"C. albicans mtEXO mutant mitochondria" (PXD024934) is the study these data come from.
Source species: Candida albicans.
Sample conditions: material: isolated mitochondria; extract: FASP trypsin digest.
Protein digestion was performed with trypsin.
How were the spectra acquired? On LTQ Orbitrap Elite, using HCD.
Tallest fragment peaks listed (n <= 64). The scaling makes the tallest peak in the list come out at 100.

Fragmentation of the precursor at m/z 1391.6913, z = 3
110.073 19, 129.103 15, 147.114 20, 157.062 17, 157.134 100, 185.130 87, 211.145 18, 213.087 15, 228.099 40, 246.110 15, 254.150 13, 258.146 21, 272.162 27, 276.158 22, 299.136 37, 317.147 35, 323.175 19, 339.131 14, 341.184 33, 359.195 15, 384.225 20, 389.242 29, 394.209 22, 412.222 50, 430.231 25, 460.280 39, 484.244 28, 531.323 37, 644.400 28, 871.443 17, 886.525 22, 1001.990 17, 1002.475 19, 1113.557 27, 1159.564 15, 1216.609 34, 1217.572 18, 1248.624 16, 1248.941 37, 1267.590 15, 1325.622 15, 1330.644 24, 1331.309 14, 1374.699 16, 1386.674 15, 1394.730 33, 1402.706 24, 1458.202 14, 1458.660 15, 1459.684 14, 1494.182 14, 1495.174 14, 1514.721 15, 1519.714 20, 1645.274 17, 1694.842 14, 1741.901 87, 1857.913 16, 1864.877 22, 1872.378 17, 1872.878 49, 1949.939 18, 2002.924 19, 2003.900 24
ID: AISSAPDGSVFLLHAC[Carbamidomethyl]AHNPTGLDPNQSQWDEILAALEK [probable]
PTMs: carbamidomethylation on C16; Monoisotopic mass: 4172.0273 Da; Error: +5.9 ppm; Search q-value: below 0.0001
Ion assignments: 110.07 (imm H), 129.10 (y1-H2O), 147.11 (y1), 157.13 (a2), 185.13 (b2), 213.09 (internal-PD), 228.10 (internal-SSA-H2O), 246.11 (internal-SSA), 254.15 (b3-H2O), 258.15 (y2-H2O), 272.16 (b3), 276.16 (y2), 341.18 (b4-H2O), 359.20 (b4), 389.24 (y3), 412.22 (b5-H2O), 430.23 (b5), 460.28 (y4), 484.24 (internal-PTGLD), 531.32 (y5), 644.40 (y6), 871.44 (y15++), 886.53 (y8), 1216.61 (b24++), 1402.71 (y12), 1458.20 (y26++), 1514.72 (y27++), 1741.90 (y15)